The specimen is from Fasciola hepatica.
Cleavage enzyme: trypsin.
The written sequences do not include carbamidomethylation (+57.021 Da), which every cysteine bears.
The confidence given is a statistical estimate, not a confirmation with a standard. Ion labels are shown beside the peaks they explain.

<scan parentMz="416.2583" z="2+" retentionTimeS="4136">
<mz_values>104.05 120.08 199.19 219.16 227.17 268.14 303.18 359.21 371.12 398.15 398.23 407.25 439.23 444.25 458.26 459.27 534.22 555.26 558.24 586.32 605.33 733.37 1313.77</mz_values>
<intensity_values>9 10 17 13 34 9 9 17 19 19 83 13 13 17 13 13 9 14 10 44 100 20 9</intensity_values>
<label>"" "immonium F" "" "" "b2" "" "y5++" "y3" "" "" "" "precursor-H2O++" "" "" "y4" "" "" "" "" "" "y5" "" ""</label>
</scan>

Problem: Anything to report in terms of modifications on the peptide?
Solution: No modifications to list.

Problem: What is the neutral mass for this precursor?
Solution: M = (m/z − 1.00728) × 2 = 830.502 Da.

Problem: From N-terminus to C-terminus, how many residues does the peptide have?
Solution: The peptide has 7 residues.

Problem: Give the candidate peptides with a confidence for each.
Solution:
- LIFVSPR, 85%

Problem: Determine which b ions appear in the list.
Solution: b2.